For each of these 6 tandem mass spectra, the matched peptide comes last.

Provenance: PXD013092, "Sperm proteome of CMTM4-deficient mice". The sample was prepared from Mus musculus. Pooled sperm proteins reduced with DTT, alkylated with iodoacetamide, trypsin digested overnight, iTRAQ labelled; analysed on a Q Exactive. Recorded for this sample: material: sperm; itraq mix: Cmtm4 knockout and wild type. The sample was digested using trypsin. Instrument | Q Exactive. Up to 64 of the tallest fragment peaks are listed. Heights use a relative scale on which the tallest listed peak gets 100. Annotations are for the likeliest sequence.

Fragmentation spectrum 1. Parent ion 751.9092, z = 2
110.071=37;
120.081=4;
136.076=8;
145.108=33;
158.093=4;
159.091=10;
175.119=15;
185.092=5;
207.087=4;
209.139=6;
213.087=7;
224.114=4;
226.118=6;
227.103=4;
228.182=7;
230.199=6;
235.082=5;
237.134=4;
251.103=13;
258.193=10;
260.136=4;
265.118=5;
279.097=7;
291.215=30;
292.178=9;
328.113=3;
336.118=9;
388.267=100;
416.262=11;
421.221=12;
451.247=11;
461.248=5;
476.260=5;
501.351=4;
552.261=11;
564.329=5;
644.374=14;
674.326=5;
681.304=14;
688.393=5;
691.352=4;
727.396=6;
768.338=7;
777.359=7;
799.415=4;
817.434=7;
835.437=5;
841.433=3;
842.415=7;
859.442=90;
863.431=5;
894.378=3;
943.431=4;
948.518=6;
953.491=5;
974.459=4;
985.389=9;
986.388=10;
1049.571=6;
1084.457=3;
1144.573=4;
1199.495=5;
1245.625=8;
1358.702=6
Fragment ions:
y1 +R 175.12
y6 691.35
y8 +PA 859.44
y11 +GLD 1144.57
y12 +T 1245.63
b1 +(itraq4)-I 258.19
b3 +TG 416.26
b5 +LD 644.37
y1-17 158.09
y6-17 674.33
y8-18 841.43
y8-17 842.42
y8-18^2 421.22
b9-18 948.52
a1 230.20
a3 388.27
DP-28 internal 185.09
DP internal 213.09
PQ internal 226.12
imm. F 120.08
tag ion 145.11
Plausible peptides:
#1 (itraq4)-ITGLDPAGPQFSR, almost certain
PTMs: an iTRAQ 4-plex tag on the N-terminus
Elemental formula: C64[13C]3H107N18[15N]O20
Error: +1.8 ppm
Protein's organism: Mus musculus
Measured neutral mass: 1501.804 Da

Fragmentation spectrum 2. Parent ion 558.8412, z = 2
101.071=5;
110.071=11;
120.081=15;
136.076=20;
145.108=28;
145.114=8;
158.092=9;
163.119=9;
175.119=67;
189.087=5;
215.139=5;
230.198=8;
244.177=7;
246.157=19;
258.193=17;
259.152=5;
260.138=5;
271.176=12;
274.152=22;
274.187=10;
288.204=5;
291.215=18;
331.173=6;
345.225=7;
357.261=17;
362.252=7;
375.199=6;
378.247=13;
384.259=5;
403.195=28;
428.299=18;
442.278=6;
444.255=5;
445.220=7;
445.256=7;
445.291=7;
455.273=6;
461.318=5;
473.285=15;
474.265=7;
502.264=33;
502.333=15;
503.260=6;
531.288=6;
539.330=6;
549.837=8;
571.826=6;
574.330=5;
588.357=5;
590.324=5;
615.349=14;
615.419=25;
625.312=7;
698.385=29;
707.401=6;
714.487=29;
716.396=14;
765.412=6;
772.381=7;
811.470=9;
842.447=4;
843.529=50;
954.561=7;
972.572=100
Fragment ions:
y1 +R 175.12
y2 +I 288.20
y4 +TL 502.33
y5 +I 615.42
y6 +V 714.49
y7 +E 843.53
b1 +(itraq4)-E 274.15
b2 +E 403.20
b3 +V 502.26
b4 +I 615.35
b5 +T 716.40
y1-17 158.09
y2-17 271.18
y3-17 384.26
b5-18 698.39
b6-18 811.47
a1 246.16
a2 375.20
a3 474.27
prec-18^2 549.84
IT internal 215.14
tag ion 145.11
Plausible peptides:
#1 (itraq4)-EEVITLIR, almost certain
PTMs: an iTRAQ 4-plex tag on the N-terminus
Elemental formula: C47[13C]3H89N12[15N]O15
Error: +0.6 ppm
Protein's organism: Mus musculus
Measured neutral mass: 1115.668 Da

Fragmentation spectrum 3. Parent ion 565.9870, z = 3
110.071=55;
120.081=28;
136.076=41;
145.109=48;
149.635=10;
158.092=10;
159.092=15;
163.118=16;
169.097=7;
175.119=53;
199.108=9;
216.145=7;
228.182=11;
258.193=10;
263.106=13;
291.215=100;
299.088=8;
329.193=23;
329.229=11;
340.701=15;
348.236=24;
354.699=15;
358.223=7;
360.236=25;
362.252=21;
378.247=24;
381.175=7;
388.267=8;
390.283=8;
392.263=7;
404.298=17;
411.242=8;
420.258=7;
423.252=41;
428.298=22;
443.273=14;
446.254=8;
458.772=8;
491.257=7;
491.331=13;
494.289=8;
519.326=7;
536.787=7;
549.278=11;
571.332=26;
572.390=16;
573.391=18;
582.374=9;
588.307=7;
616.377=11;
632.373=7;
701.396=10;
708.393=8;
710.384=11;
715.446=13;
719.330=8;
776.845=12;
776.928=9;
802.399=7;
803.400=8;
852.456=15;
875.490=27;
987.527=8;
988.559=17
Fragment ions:
y1 +R 175.12
y5 616.38
y6 +V 715.45
y6^2 358.22
y8 +LC(cam) 988.56
b3 +(itraq4)-GLQ 443.27
b4 +Q 571.33
b5 +H 708.39
b5^2 354.70
b6^2 +L 411.24
b7^2 +C(cam) 491.26
y1-17 158.09
imm. H 110.07
tag ion 145.11
Plausible peptides:
#1 (itraq4)-GLQQHLC(cam)VVQLTR, almost certain
PTMs: an iTRAQ 4-plex tag on the N-terminus and carbamidomethylation on C7
Elemental formula: C70[13C]3H126N23[15N]O20S
Error: +1.2 ppm
Protein's organism: Mus musculus
Measured neutral mass: 1694.939 Da

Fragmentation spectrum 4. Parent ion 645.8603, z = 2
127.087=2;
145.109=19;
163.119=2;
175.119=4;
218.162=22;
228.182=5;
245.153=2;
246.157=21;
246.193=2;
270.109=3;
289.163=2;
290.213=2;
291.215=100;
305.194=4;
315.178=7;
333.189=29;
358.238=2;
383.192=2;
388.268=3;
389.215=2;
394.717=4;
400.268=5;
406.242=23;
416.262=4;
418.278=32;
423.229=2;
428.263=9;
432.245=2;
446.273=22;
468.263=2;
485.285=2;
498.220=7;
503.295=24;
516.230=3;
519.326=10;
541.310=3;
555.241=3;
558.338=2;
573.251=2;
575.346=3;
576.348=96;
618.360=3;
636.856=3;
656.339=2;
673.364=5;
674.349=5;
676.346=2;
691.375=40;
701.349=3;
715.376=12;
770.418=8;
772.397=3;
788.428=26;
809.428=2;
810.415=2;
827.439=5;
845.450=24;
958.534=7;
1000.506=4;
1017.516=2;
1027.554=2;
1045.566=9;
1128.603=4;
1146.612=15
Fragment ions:
y1 +K(itraq4) 291.22
y2 +D 406.24
y3 +L 519.33
y4 +G 576.35
y5 +D 691.38
b5 715.38
b6 +G 772.40
b8 +LD 1000.51
y2-17 389.22
y4-18 558.34
y5-18 673.36
y5-17 674.35
prec-18^2 636.86
tag ion 145.11
Plausible peptides:
#1 (ac)-DK(itraq4)AVDGLDK(itraq4), almost certain
PTMs: acetylation on the N-terminus, an iTRAQ 4-plex tag on K2 and an iTRAQ 4-plex tag on K9
Elemental formula: C50[13C]6H95N13[15N]2O19
Error: -0.8 ppm
Protein's organism: Mus musculus
Measured neutral mass: 1289.706 Da

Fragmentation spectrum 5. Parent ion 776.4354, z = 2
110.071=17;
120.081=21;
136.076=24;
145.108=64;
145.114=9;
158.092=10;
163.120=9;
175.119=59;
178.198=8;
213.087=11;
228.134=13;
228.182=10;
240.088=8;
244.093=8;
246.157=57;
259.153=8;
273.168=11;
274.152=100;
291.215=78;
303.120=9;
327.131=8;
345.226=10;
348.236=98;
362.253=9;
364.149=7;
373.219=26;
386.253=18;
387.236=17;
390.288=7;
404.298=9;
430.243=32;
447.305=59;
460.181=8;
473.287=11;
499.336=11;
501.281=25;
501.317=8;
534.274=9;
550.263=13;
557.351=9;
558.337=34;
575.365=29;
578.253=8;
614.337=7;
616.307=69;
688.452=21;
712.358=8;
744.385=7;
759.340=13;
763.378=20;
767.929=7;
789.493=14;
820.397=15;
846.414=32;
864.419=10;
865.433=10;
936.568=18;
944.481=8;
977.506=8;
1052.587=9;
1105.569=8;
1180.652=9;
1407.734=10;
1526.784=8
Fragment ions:
y1 +K(itraq4) 291.22
y2 +G 348.24
y3 +V 447.31
y4 +Q 575.37
y5 +I 688.45
y6 +T 789.49
y7 +F 936.57
b1 +(itraq4)-E 274.15
b2 +V 373.22
b3 +G 430.24
b4 +A 501.28
b5 +D 616.31
b6 +F 763.38
b7 +T 864.42
b8 +I 977.51
b9 +Q 1105.57
y4-18 557.35
y4-17 558.34
y6-18^2 386.25
b7-18 846.41
a1 246.16
a2 345.23
a4 473.29
prec-17^2 767.93
QV internal 228.13
GAD internal 244.09
DFT internal 364.15
imm. F 120.08
tag ion 145.11
Plausible peptides:
#1 (itraq4)-EVGADFTIQVGK(itraq4), almost certain
PTMs: an iTRAQ 4-plex tag on the N-terminus and an iTRAQ 4-plex tag on K12
Elemental formula: C64[13C]6H114N16[15N]2O21
Error: +0.9 ppm
Protein's organism: Mus musculus
Measured neutral mass: 1550.856 Da

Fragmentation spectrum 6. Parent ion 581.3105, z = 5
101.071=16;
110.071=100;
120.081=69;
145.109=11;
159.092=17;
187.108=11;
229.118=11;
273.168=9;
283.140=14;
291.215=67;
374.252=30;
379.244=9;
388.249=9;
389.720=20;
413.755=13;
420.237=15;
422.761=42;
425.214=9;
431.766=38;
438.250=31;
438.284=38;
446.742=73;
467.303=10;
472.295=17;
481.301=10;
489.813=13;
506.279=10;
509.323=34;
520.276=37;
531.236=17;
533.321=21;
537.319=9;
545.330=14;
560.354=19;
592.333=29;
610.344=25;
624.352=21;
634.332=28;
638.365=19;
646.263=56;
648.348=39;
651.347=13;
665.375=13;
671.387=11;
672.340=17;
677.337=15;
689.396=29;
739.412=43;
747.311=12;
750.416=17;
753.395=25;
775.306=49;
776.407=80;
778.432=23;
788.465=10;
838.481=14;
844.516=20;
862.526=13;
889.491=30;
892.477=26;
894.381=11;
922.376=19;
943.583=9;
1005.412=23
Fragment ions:
y1 +K(itraq4) 291.22
y2 +F 438.28
y3 +A 509.32
y4 +E 638.37
y5 +T 739.41
y6 +V 838.48
b5 610.34
b7 +PA 778.43
b7^2 389.72
b8 +N 892.48
b8^2 446.74
b9^2 +F 520.28
b11^2 +LD 634.33
b5-18 592.33
LD internal 229.12
PAN internal 283.14
imm. Q 101.07
imm. H 110.07
imm. F 120.08
tag ion 145.11
Plausible peptides:
#1 (itraq4)-LHGGTPANFLDVGGGATVQQVTEAFK(itraq4), highly likely
PTMs: an iTRAQ 4-plex tag on the N-terminus and an iTRAQ 4-plex tag on K26
Elemental formula: C124[13C]6H204N34[15N]2O39
Error: -2.3 ppm
Protein's organism: Mus musculus
Measured neutral mass: 2901.516 Da